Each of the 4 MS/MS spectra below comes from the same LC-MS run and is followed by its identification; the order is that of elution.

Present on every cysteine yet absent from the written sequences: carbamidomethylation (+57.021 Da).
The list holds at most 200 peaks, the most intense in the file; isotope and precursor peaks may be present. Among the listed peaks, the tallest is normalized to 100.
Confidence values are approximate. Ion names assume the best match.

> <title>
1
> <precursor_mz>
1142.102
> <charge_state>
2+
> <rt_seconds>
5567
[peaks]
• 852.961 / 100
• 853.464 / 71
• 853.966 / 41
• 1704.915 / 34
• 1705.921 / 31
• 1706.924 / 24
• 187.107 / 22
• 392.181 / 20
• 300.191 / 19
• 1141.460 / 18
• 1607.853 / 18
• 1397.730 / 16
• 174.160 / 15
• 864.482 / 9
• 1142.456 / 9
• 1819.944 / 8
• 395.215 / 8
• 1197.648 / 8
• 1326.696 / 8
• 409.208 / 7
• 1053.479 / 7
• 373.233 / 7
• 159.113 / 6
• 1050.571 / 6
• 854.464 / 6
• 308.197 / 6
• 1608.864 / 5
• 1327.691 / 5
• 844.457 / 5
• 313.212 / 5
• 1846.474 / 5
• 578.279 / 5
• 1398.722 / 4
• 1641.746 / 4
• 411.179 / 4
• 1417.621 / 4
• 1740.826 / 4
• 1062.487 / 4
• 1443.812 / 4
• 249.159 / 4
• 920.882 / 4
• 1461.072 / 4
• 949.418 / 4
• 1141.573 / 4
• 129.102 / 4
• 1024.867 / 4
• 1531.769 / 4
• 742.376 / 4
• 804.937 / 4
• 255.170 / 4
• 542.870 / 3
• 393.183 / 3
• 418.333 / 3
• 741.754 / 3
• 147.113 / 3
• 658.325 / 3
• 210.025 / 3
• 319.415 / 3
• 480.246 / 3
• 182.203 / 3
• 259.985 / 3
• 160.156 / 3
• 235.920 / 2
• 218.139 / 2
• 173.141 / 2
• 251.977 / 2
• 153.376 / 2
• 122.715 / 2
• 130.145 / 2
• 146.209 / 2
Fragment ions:
m/z 147.113: y1+
m/z 409.208: y3+
m/z 864.482: y7+
m/z 1050.571: y9+
m/z 1197.648: y10+
m/z 1326.696: y11+
m/z 1397.730: y12+
m/z 1607.853: y14+
m/z 1704.915: y15+
m/z 852.961: y15++
m/z 1819.944: y16+
m/z 187.107: b2+
m/z 300.191: b3+
m/z 578.279: b5+
m/z 129.102: y1-H2O+
m/z 392.181: y3-NH3+
m/z 844.457: y15-NH3++
m/z 159.113: a2+
m/z 308.197: internal-PPI
m/z 393.183: y3-NH3+ isotope
m/z 853.464: y15++ isotope
m/z 853.966: y15++ 2nd isotope
m/z 854.464: y15++ 3rd isotope
m/z 1327.691: y11+ isotope
m/z 1398.722: y12+ isotope
m/z 1608.864: y14+ isotope
m/z 1705.921: y15+ isotope
m/z 1706.924: y15+ 2nd isotope
Best hit: SVLYDPPIAEFSVLQTIFDK via the M+1 peak (0.99)
Chemical formula: C108H164N22O32
Source protein: Mannose-6-phosphate isomerase (PMI1, P34948)
Organism: Candida albicans

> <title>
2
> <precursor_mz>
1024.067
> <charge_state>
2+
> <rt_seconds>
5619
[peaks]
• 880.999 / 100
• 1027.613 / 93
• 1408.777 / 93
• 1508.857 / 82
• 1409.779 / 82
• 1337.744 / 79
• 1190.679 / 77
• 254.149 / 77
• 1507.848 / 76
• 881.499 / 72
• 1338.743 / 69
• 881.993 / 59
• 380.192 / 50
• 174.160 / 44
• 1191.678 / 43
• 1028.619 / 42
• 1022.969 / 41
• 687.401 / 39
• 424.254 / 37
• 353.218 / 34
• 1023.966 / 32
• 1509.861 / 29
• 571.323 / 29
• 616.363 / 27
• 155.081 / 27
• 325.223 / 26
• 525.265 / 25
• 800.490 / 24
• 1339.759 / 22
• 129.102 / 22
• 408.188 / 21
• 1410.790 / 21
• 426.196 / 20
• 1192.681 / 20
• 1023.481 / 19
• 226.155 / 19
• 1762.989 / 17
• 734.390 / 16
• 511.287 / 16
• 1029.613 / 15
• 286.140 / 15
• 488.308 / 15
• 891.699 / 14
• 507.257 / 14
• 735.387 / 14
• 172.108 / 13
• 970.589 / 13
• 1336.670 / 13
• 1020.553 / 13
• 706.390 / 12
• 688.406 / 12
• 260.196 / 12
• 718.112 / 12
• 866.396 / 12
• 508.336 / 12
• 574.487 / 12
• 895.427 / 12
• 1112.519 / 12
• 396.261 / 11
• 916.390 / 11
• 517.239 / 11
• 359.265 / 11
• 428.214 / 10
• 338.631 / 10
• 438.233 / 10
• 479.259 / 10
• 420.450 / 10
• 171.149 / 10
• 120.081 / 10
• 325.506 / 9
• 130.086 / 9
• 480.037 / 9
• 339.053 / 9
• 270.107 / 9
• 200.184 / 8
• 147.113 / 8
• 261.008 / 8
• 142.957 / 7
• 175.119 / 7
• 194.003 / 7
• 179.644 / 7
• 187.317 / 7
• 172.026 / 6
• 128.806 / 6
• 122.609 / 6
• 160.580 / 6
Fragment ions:
m/z 147.113: y1+
m/z 260.196: y2+
m/z 359.265: y3+
m/z 488.308: y4+
m/z 616.363: y5+
m/z 687.401: y6+
m/z 800.490: y7+
m/z 970.589: y9+
m/z 1027.613: y10+
m/z 1190.679: y11+
m/z 1337.744: y12+
m/z 1408.777: y13+
m/z 1507.848: y14+
m/z 880.999: y17++
m/z 286.140: b3+
m/z 129.102: y1-H2O+
m/z 130.086: y1-NH3+
m/z 155.081: internal-PG
m/z 254.149: internal-PGV
m/z 353.218: internal-PGVV
m/z 424.254: internal-PGVVA
m/z 428.214: internal-AQEV
m/z 571.323: internal-PGVVAF
m/z 120.081: imm. F
m/z 688.406: y6+ isotope
m/z 881.499: y17++ isotope
m/z 881.993: y17++ 2nd isotope
m/z 1028.619: y10+ isotope
m/z 1191.678: y11+ isotope
m/z 1192.681: y11+ 2nd isotope
m/z 1338.743: y12+ isotope
m/z 1409.779: y13+ isotope
m/z 1410.790: y13+ 2nd isotope
m/z 1508.857: y14+ isotope
m/z 1509.861: y14+ 2nd isotope
Best hit: GDIPGVVAFYGGLIAQEVLK via the M+1 peak (0.99)
Chemical formula: C96H152N22O27
Source protein: Ubiquitin-activating enzyme E1 1 (UBA1, A0A1D8PKJ3)
Organism: Candida albicans

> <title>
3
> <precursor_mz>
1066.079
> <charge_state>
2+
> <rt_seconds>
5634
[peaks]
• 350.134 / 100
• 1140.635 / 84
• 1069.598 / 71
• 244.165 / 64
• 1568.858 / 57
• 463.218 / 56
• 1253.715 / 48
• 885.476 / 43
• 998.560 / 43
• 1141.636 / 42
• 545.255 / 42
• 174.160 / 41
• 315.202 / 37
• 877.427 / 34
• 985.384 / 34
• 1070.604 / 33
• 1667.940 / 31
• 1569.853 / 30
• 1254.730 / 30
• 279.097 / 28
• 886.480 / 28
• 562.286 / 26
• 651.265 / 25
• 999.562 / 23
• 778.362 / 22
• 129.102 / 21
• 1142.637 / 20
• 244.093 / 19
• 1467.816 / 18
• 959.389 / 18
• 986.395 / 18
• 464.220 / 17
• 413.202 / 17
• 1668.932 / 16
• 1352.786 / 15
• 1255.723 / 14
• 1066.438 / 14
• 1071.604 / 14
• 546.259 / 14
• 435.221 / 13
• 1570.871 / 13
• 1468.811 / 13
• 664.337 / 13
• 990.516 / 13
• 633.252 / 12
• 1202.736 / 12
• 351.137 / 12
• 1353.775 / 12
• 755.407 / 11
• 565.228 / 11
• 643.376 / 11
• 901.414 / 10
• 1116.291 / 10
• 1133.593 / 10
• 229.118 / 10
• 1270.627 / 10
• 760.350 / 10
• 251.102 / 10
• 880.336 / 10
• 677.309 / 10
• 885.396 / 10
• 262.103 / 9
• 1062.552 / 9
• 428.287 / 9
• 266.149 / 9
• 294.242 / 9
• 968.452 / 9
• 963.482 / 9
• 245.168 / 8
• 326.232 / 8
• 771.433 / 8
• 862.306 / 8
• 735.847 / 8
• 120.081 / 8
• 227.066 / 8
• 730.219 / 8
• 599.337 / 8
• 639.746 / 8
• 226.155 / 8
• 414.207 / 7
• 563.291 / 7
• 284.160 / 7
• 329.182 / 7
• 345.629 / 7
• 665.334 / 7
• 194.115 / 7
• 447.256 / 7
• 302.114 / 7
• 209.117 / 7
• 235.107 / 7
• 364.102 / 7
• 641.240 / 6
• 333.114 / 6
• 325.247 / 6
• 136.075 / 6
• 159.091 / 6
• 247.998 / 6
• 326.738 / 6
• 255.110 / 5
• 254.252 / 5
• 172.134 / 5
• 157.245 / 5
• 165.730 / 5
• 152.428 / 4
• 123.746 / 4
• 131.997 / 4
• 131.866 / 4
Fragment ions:
m/z 244.165: y2+
m/z 315.202: y3+
m/z 428.287: y4+
m/z 643.376: y6+
m/z 771.433: y7+
m/z 885.476: y8+
m/z 998.560: y9+
m/z 1069.598: y10+
m/z 1140.635: y11+
m/z 1253.715: y12+
m/z 1352.786: y13+
m/z 1467.816: y14+
m/z 1568.858: y15+
m/z 1667.940: y16+
m/z 279.097: b2+
m/z 350.134: b3+
m/z 463.218: b4+
m/z 562.286: b5+
m/z 778.362: b7+
m/z 877.427: b8+
m/z 990.516: b9+
m/z 129.102: y1-H2O+
m/z 226.155: y2-H2O+
m/z 760.350: b7-H2O+
m/z 251.102: a2+
m/z 435.221: a4+
m/z 235.107: internal-YA
m/z 329.182: internal-SQL
m/z 447.256: internal-YAIV
m/z 136.075: imm. Y
m/z 245.168: y2+ isotope
m/z 351.137: b3+ isotope
m/z 464.220: b4+ isotope
m/z 563.291: b5+ isotope
m/z 886.480: y8+ isotope
m/z 999.562: y9+ isotope
m/z 1070.604: y10+ isotope
m/z 1071.604: y10+ 2nd isotope
m/z 1141.636: y11+ isotope
m/z 1142.637: y11+ 2nd isotope
m/z 1468.811: y14+ isotope
m/z 1569.853: y15+ isotope
m/z 1668.932: y16+ isotope
Best hit: DYAIVTDVLAAINQSQLAPK via the M+1 peak (0.99)
Chemical formula: C95H156N24O31
Source protein: Opaque-phase-specific protein OP4 (CAALFM_C105890WA, A0A1D8PDR3)
Organism: Candida albicans

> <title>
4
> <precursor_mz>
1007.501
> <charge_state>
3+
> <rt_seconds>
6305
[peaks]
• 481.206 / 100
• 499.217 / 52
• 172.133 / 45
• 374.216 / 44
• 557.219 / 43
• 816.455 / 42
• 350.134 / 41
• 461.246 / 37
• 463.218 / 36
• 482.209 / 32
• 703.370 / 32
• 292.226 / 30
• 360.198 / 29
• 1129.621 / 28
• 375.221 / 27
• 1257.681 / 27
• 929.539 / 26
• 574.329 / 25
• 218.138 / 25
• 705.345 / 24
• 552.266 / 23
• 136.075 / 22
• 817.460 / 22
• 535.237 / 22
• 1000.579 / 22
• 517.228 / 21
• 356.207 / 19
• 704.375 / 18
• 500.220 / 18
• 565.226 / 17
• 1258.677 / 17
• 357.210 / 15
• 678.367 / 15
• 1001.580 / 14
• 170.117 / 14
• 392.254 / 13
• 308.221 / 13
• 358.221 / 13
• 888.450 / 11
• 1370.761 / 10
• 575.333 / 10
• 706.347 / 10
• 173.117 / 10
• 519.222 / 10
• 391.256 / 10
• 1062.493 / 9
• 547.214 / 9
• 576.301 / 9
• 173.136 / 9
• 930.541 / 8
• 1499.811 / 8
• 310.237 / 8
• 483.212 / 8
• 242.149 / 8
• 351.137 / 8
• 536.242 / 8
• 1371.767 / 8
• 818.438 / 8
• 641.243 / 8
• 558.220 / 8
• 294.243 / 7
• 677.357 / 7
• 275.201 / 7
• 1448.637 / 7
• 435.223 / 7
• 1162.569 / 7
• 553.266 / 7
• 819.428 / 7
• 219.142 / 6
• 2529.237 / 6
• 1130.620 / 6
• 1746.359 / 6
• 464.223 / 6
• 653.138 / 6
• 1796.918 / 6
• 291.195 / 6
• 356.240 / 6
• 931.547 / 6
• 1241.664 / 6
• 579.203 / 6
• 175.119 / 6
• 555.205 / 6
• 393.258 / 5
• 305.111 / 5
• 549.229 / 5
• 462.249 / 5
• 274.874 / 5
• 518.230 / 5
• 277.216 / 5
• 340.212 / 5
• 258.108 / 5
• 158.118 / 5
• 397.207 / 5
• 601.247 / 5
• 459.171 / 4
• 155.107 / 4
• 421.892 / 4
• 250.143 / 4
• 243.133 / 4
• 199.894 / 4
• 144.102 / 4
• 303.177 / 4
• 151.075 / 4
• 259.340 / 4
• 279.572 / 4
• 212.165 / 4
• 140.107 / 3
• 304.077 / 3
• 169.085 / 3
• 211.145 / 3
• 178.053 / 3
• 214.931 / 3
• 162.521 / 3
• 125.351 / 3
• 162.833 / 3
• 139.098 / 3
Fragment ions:
m/z 175.119: y1+
m/z 303.177: y2+
m/z 360.198: y3+
m/z 461.246: y4+
m/z 574.329: y5+
m/z 703.370: y6+
m/z 816.455: y7+
m/z 929.539: y8+
m/z 1000.579: y9+
m/z 1129.621: y10+
m/z 1257.681: y11+
m/z 1370.761: y12+
m/z 1499.811: y13+
m/z 350.134: b3+
m/z 463.218: b4+
m/z 576.301: b5+
m/z 705.345: b6+
m/z 1062.493: b9+
m/z 1448.637: b13+
m/z 435.223: a4+
m/z 258.108: internal-GAE
m/z 459.171: internal-DEVD
m/z 136.075: imm. Y
m/z 351.137: b3+ isotope
m/z 462.249: y4+ isotope
m/z 464.223: b4+ isotope
m/z 575.333: y5+ isotope
m/z 704.375: y6+ isotope
m/z 706.347: b6+ isotope
m/z 817.460: y7+ isotope
m/z 930.541: y8+ isotope
m/z 931.547: y8+ 2nd isotope
m/z 1001.580: y9+ isotope
m/z 1130.620: y10+ isotope
m/z 1258.677: y11+ isotope
m/z 1371.767: y12+ isotope
Best hit: DAYILELDEVDDGAEIQEALLEITGQR via the M+2 peak (0.99)
Chemical formula: C130H208N32O50
Source protein: Dithiol glutaredoxin (TTR1, Q5ABB1)
Organism: Candida albicans

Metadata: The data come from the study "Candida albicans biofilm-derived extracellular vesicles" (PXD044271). Sample species: Candida albicans. Proteomic identification of proteins carried by extracellular vesicles isolated from 48-h biofilms of Candida albicans, used to study the vesicles' roles in caspofungin tolerance, biofilm detachment and proteolytic activity. The deposited run covers vesicles from strain SC5314. Digestion: trypsin. Spectrometer: Q Exactive HF.